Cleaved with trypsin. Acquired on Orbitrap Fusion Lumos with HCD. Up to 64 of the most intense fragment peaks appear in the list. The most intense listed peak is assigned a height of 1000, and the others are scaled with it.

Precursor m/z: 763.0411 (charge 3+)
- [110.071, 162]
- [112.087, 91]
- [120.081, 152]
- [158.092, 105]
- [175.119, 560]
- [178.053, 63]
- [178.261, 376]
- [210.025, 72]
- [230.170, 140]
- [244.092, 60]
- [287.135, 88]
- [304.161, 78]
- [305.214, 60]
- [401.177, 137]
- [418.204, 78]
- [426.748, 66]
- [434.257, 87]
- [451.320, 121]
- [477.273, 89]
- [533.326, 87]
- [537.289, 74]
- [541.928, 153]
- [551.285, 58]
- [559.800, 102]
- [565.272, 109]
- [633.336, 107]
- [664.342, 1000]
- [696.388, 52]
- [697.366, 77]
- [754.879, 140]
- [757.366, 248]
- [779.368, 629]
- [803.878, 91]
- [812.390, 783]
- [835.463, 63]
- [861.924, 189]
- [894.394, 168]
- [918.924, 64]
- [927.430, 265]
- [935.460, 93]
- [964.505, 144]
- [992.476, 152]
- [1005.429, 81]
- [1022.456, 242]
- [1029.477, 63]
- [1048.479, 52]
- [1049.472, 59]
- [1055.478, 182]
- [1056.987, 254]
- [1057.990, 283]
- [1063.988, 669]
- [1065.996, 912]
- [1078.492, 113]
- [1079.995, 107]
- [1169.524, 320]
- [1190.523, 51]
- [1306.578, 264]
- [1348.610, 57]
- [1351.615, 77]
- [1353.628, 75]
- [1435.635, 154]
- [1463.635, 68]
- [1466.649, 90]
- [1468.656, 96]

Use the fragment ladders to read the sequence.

Charge 3+ and m/z 763.0411 put the neutral mass of the precursor at 2286.101 Da.

y series read C-terminus first; origin at water plus a proton (19.018):
y1 175.119: +156.101 = R
y2 304.161: +129.042 = E
y3 418.204: +114.043 = N
y4 565.272: +147.068 = F
y5 664.342: +99.070 = V
y6 779.368: +115.026 = D
y7 894.394: +115.026 = D
y8 1022.456: +128.062 = Q
y9 1169.524: +147.068 = F
y10 1306.578: +137.054 = H
y11 1435.635: +129.057 = E
Whole peptide (MH+) minus the last y ion: 851.47 = residues left unassigned

b ions, from the N-terminus, starting at a proton (1.007):
b1 434.257: +433.250 = E with the terminal +304.21
b2 533.326: +99.069 = V
b3 696.388: +163.062 = Y

The complement of y 1435.635 lies 156.09 from b 696.388: R

Matched to (tmtpro)-EVYREHFQDDVFNER, 2286.099 Da calc.

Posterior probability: 99%
Marked peaks:
imm. H 110.071
imm. R-NH3 112.087
imm. F 120.081
y1-NH3 158.092
y1 175.119
QD internal 244.092
y2-NH3 287.135
y2 304.161
whole tag 305.214
y3-NH3 401.177
y3 418.204
b4^2+ 426.748
b1 434.257
b2 533.326
b6-NH3^2+ 551.285
b6^2+ 559.800
y4 565.272
b7^2+ 633.336
y5 664.342
b3 696.388
b8^2+ 697.366
b9^2+ 754.879
precursor-NH3^3+ 757.366
y6 779.368
b10-NH3^2+ 803.878
b10^2+ 812.390
b4-NH3 835.463
b11^2+ 861.924
y7 894.394
y14-NH3^2+ 918.924
y14^2+ 927.430
b12^2+ 935.460
b5-NH3 964.505
b13^2+ 992.476
y8-NH3 1005.429
y8 1022.456
b14-NH3^2+ 1048.479
y9 1169.524
y10 1306.578
y11 1435.635